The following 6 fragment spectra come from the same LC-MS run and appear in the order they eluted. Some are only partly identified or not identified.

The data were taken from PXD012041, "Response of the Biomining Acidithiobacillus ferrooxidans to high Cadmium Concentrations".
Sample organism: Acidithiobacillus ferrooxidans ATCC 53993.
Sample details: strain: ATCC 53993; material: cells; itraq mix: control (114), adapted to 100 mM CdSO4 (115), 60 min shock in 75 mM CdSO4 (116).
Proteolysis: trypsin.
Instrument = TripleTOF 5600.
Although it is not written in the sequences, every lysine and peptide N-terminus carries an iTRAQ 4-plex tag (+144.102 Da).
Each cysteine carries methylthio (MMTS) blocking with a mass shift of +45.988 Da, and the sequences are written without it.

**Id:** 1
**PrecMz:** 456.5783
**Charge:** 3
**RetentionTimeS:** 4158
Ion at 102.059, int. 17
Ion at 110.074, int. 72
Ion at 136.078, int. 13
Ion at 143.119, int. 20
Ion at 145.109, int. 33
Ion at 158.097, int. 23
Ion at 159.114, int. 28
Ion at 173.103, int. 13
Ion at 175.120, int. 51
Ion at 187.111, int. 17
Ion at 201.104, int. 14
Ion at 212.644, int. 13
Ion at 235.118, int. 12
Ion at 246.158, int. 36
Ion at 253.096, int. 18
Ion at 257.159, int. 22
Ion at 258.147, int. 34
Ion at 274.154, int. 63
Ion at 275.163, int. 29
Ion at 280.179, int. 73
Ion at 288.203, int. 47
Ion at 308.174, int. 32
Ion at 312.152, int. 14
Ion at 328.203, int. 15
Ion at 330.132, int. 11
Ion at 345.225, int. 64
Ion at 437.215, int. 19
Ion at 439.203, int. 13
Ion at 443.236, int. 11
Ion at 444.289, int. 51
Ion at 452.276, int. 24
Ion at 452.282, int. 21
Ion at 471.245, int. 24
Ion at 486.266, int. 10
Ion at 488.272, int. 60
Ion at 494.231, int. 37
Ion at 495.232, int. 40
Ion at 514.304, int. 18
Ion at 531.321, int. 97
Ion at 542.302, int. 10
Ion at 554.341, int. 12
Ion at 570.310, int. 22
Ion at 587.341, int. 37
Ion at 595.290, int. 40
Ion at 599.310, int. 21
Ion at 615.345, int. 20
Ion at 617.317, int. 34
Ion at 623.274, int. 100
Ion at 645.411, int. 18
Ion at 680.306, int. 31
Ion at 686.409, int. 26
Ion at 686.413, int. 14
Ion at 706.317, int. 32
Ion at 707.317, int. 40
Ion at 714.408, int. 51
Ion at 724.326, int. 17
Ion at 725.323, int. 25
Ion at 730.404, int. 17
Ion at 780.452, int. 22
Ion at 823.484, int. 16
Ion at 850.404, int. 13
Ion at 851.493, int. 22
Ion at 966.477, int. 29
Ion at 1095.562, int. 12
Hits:
1. EYGETLSVAVR (0.99)
Labelled peaks:
136.078 → imm(Y)
145.109 → cleaved tag
175.120 → y1
246.158 → a1
257.159 → y2-NH3
274.154 → b1
328.203 → y3-NH3
345.225 → y3
437.215 → b2
444.289 → y4
494.231 → b3
514.304 → y5-NH3
531.321 → y5
623.274 → b4
706.317 → b5-H2O
724.326 → b5

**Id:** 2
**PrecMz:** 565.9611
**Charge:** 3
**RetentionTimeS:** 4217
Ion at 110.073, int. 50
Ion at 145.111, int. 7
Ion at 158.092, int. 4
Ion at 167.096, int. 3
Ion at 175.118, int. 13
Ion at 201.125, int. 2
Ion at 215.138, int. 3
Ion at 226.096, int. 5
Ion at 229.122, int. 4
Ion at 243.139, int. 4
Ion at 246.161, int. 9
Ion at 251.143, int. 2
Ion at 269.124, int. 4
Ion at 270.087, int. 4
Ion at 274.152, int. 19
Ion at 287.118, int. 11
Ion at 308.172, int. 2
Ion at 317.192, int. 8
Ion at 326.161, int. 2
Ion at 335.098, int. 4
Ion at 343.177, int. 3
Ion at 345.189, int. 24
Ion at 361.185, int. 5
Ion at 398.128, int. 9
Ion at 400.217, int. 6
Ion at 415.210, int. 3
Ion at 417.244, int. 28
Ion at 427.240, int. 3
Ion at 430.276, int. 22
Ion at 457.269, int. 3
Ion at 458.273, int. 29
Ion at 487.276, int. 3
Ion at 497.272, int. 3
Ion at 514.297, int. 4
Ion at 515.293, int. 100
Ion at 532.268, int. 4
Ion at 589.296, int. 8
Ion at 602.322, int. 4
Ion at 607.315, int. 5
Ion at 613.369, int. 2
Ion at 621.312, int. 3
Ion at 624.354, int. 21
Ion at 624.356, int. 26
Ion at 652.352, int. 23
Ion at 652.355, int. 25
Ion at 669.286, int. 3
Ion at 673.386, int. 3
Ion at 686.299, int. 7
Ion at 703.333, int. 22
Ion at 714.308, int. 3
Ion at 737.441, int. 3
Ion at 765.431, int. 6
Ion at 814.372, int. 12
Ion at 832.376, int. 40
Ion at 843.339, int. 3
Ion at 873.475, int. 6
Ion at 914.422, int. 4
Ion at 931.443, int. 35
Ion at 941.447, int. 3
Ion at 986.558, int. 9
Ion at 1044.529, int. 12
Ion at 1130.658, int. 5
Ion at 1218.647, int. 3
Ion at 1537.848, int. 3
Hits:
1. EALGHLVENGDLER (0.99)
Labelled peaks:
110.073 → imm(H)
145.111 → cleaved tag
158.092 → y1-NH3
175.118 → y1
246.161 → a1
274.152 → b1
308.172 → internal LGH
317.192 → a2
345.189 → b2
400.217 → y3-NH3
417.244 → y3
430.276 → a3
458.273 → b3
497.272 → b8^2
515.293 → b4
532.268 → y4
589.296 → y5
624.356 → a5
652.352 → b5
686.299 → y6-NH3
703.333 → y6
737.441 → a6
765.431 → b6
814.372 → y7-H2O
832.376 → y7
914.422 → y8-NH3
931.443 → y8
1044.529 → y9

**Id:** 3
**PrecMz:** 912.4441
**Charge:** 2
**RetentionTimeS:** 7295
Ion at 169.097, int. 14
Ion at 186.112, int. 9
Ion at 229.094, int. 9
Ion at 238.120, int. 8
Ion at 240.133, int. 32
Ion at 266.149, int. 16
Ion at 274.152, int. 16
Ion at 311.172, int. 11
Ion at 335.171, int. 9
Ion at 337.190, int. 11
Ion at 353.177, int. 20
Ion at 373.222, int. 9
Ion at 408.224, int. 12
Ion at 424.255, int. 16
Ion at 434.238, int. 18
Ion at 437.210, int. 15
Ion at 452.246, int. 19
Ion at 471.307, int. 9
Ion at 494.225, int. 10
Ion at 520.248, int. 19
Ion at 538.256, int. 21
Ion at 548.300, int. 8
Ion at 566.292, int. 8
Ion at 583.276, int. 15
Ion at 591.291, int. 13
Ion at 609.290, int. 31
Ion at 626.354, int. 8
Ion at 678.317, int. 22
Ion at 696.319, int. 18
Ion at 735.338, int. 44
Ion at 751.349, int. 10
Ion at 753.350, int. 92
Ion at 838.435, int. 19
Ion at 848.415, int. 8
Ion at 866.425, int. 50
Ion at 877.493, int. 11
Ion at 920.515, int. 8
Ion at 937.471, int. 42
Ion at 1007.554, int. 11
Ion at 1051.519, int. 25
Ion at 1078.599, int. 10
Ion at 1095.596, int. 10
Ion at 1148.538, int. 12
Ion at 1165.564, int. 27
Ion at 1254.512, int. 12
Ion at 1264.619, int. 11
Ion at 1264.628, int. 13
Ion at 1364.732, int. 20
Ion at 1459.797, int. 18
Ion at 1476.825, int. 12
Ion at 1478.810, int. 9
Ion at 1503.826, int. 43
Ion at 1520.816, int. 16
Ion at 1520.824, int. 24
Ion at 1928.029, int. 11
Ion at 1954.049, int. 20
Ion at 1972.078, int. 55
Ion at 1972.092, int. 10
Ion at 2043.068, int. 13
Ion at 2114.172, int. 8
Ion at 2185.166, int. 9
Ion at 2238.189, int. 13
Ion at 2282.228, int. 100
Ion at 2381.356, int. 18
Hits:
1. QVVVLGGGDTAMDCLR (0.60)
Labelled peaks:
471.307 → b3
1254.512 → y12

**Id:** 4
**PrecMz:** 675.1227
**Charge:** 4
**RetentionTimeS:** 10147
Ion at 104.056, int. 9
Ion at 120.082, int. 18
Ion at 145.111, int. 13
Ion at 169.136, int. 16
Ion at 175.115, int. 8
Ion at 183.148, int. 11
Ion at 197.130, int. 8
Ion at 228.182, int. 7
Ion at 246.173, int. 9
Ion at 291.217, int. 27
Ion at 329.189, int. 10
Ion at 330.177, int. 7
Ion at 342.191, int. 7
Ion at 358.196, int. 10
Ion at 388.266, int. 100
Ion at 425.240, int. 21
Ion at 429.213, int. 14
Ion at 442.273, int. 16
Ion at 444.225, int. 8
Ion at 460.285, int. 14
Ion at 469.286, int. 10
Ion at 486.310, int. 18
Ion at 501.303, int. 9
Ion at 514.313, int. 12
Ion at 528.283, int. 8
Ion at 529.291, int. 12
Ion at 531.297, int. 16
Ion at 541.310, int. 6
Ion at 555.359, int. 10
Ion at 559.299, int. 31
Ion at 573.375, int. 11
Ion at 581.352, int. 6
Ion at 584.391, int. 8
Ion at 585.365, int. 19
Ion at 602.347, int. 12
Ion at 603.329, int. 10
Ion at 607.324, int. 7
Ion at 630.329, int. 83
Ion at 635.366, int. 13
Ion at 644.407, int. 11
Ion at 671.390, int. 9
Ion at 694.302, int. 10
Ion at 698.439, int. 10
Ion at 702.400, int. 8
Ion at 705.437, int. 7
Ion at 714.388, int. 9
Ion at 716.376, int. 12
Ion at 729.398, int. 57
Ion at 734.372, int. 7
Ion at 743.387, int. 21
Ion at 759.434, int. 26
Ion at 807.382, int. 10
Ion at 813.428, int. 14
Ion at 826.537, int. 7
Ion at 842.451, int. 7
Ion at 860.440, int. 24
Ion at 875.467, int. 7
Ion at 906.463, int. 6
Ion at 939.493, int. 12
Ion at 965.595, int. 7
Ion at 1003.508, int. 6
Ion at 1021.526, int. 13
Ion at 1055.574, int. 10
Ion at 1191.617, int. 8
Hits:
1. GPPYAVMPVIDPIVAGTGFSPVPK (0.90)
Labelled peaks:
120.082 → imm(F)
145.111 → cleaved tag
291.217 → y1
388.266 → y2
425.240 → internal PVID
429.213 → internal PPYA
528.283 → internal PPYAV
559.299 → b4
584.391 → y4
602.347 → y11^2
630.329 → b5
729.398 → b6
842.451 → b7-H2O
860.440 → b7
939.493 → b8-H2O

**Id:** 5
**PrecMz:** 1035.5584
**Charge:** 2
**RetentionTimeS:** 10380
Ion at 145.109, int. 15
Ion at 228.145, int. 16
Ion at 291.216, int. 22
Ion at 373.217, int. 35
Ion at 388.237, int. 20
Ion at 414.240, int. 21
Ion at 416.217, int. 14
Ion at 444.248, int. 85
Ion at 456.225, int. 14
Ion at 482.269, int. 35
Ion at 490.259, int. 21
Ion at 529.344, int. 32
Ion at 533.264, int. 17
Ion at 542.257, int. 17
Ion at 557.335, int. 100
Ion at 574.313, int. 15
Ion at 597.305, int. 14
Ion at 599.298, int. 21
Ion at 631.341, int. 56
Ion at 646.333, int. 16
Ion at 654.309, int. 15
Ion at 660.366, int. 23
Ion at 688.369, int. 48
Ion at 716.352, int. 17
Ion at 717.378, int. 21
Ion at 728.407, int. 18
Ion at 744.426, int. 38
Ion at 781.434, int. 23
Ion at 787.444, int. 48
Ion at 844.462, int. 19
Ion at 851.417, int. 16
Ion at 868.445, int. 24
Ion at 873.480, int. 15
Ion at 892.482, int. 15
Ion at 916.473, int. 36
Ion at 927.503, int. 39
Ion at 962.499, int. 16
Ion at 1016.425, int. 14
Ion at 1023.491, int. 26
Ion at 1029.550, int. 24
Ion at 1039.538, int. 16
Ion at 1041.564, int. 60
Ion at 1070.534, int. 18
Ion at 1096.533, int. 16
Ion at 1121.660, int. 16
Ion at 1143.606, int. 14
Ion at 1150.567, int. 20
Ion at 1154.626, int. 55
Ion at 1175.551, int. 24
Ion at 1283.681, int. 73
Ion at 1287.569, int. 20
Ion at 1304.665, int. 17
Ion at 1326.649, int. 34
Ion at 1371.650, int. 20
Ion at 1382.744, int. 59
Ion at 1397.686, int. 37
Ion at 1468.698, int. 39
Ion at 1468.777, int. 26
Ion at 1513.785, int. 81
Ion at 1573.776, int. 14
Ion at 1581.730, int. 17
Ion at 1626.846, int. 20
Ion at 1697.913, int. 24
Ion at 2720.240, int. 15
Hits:
1. LDALMVEINPLAITAEGR (0.90)
Labelled peaks:
145.109 → cleaved tag
373.217 → b2
444.248 → b3
529.344 → a4
533.264 → y5
557.335 → b4
646.333 → y6
688.369 → b5
717.378 → y7
787.444 → b6
916.473 → b7
927.503 → y9
1029.550 → b8
1041.564 → y10
1143.606 → b9
1154.626 → y11
1283.681 → y12
1382.744 → y13
1513.785 → y14
1626.846 → y15
1697.913 → y16

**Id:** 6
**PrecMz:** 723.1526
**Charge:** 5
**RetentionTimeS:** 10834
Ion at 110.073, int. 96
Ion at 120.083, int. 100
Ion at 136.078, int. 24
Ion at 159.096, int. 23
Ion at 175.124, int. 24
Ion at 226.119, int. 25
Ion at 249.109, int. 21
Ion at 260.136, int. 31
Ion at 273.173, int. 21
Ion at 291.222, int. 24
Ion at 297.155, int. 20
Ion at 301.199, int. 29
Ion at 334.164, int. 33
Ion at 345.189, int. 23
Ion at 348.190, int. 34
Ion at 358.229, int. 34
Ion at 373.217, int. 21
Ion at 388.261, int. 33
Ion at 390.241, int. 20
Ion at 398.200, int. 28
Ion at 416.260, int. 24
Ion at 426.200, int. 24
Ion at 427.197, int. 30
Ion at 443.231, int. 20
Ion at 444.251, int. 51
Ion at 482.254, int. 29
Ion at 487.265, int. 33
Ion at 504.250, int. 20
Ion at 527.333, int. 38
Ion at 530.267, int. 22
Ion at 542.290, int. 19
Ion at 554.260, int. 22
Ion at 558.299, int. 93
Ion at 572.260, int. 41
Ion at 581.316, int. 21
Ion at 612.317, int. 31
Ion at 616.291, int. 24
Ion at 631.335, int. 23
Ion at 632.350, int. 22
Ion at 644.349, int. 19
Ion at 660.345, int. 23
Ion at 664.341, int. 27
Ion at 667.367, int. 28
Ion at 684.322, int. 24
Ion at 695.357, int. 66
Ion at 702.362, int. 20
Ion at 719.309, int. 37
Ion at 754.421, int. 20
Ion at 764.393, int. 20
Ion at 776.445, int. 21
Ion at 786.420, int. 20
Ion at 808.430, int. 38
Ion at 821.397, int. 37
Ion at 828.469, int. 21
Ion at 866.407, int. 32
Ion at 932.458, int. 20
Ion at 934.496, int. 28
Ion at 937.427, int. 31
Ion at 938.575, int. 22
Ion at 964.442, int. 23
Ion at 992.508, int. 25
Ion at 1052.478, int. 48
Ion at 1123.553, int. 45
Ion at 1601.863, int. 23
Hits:
1. DLANHLWEVGGWTHPQAEQFVDAFFEHMR (0.90)
Labelled peaks:
110.073 → imm(H)
120.083 → imm(F)
226.119 → internal PQ
260.136 → b1
297.155 → internal PQA
348.190 → b5^2
373.217 → b2
416.260 → a3
426.200 → y3-NH3
444.251 → b3
554.260 → y4-H2O
558.299 → b4
572.260 → y4
631.335 → b10-H2O^2
667.367 → a5
695.357 → b5
808.430 → b6
866.407 → y6
937.427 → y7
1052.478 → y8
1123.553 → b8